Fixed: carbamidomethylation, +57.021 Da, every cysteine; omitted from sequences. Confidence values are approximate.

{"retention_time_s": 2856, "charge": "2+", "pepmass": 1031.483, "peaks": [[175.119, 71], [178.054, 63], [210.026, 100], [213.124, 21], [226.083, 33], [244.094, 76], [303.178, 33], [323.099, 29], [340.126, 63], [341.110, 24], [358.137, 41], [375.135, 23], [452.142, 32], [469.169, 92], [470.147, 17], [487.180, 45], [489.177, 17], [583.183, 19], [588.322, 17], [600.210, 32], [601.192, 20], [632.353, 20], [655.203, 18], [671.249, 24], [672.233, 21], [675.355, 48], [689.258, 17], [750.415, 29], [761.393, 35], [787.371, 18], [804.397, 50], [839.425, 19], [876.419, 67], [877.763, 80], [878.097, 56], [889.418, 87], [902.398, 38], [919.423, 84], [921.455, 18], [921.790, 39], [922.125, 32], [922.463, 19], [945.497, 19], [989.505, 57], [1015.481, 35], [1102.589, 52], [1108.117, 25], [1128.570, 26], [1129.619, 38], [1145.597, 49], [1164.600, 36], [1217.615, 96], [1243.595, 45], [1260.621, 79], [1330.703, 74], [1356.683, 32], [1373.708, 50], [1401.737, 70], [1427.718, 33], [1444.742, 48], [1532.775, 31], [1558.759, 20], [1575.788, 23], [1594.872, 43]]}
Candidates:
1) ENNEMALDLLDESNK(+43.01)QR [0.85]
Formula: C82H136N26O34S | Monoisotopic mass: 2060.9433 Da | Bond coverage: 13 of 16 | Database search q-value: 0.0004 | Source protein: Uncharacterized protein (NITINOP_0677, A0A0S4KTF0) | Organism: Candidatus Nitrospira | Neutral mass: 2060.951 Da | Order not fixed by the main ion series: E1-N2, N14-K15
Assignments:
mz,ion
175.119,y(1)
226.083,b(2)-H2O
244.094,b(2)
303.178,y(2)
340.126,b(3)-H2O
341.110,b(3)-NH3
358.137,b(3)
375.135,NEM internal
469.169,b(4)-H2O
487.180,b(4)
489.177,NNEM internal
588.322,y(4)
600.210,b(5)-H2O
601.192,b(5)-NH3
671.249,b(6)-H2O
672.233,b(6)-NH3
675.355,y(5)
689.258,b(6)
787.371,y(6)-NH3
804.397,y(6)
902.398,y(7)-NH3
919.423,y(7)
1015.481,y(8)-NH3
1128.570,y(9)-NH3
1145.597,y(9)
1243.595,y(10)-NH3
1260.621,y(10)
1356.683,y(11)-NH3
1373.708,y(11)
1427.718,y(12)-NH3
1444.742,y(12)
1558.759,y(13)-NH3
1575.788,y(13)

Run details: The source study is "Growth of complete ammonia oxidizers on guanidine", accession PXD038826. Biological source: Candidatus Nitrospira inopinata. Digestion protease: trypsin. Note that the data were acquired on Q Exactive HF with HCD fragmentation.